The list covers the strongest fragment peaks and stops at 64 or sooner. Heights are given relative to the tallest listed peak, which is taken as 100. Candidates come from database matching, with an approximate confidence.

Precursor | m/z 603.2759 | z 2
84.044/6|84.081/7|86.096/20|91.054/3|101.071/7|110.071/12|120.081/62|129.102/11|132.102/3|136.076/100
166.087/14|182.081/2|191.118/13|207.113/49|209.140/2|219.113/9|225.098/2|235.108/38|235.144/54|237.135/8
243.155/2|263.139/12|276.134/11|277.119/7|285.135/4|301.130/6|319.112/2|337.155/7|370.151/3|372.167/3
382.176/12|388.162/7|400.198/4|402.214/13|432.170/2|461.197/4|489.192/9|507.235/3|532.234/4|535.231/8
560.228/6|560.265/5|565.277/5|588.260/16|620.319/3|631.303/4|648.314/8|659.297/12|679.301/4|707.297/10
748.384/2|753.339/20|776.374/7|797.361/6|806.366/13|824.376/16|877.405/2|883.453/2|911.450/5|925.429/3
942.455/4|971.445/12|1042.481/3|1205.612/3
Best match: YAFAGMYHVF
Confidence: 0.99
Chemical formula: C60H76N12O13S | Cleavages seen: 7 of 9 | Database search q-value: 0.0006 | From protein: WD repeat-containing protein 13 (WDR13, Q9H1Z4) | Organism: Homo sapiens | Precursor neutral mass: 1204.537 Da | Order not shown by the fragments: G5-M6, H8-V9
Peak identities: 166.087 (y1); 402.214 (y3); 565.277 (y4); 753.339 (y6); 824.376 (y7); 971.445 (y8); 1042.481 (y9); 235.108 (b2); 382.176 (b3); 207.113 (a2); 191.118 (AF-CO internal); 209.140 (HV-CO internal); 219.113 (AF internal); 237.135 (HV internal); 276.134 (FAG internal); 301.130 (YH internal); 400.198 (YHV internal); 432.170 (MYH internal); 489.192 (GMYH internal); 110.071 (imm(H)); 120.081 (imm(F)); 136.076 (imm(Y))

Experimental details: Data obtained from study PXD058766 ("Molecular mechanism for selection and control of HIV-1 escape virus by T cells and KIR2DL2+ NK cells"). Species listed for the study: Homo sapiens and Human immunodeficiency virus 1. Sample conditions: strain: CD4.221-C*12:02; material: B lymphoblastoid cells; treatment: HIV-1 NL4-3 PolV472A infection; genotype: virus Pol V472A mutant; time: 3 days post infection; extract: HLA class I peptides (W6/32 immunoprecipitation); fraction: even fraction pool. Sample preparation did not include digestion with a protease. Spectra were acquired on Q Exactive HF.